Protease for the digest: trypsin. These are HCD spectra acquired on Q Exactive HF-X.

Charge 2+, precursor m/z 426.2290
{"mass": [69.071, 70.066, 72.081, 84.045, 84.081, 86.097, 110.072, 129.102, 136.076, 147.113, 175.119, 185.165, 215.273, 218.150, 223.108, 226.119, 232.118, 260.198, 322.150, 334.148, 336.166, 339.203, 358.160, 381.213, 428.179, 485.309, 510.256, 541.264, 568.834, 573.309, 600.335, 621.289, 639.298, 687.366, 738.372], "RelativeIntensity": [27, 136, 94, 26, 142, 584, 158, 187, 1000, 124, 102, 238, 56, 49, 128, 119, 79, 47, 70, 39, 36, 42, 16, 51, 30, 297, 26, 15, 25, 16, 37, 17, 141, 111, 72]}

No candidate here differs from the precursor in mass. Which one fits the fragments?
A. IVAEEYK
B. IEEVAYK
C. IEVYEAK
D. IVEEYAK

Choice D, IVEEYAK.

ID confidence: 0.99
Fragment annotation: 72.081 immonium V, 84.045 immonium E-H2O, 84.081 immonium K-NH3, 86.097 immonium L/I, 129.102 y1-H2O, 136.076 immonium Y, 147.113 y1, 185.165 a2, 218.150 y2, 358.160 int. VEE, 381.213 y3, 510.256 y4, 621.289 y5-H2O, 639.298 y5, 738.372 y6